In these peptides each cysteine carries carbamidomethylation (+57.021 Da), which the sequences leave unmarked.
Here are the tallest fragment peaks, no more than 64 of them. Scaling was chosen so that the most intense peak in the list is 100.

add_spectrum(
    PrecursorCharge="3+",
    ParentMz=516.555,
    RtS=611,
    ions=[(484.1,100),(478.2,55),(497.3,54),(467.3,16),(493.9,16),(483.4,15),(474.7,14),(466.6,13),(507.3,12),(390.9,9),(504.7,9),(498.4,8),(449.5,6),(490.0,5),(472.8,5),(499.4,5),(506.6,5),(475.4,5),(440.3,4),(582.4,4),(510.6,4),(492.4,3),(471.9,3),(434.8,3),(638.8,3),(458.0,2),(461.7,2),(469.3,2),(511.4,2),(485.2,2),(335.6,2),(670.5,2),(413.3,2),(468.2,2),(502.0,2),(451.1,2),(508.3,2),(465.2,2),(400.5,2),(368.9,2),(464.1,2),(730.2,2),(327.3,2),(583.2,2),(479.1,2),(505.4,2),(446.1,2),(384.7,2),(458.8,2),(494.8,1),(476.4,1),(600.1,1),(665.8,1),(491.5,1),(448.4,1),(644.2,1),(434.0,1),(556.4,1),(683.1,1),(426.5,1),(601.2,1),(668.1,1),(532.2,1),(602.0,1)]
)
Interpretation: (-17.03)-QTHNHS(+79.97)PTAAQHR
Confidence in the match: 98%
Molecular formula: C60H91N24O23P; Calculated monoisotopic mass: 1546.6427 Da; Matched intensity: 34%; Cleavages seen: 3 of 12; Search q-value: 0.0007; Protein: BUD13 homolog (Bud13, Q8R149); Location: 267-279; Taxon: Mus musculus; Neutral mass: 1546.643 Da
Matched peaks: y7++ at 390.9; b8-H3PO4++ at 434.8; y3 at 440.3; y8++ or b8-H2O++ at 474.7; parent-H3PO4+++ at 484.1; y9-H3PO4++ at 493.9; y5 at 582.4

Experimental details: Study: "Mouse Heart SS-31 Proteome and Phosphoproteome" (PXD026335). The biological source of the sample is Mus musculus. Proteins were proteolysed with trypsin. The fragments were produced by CID. Fragment tolerance: 0.5 m/z.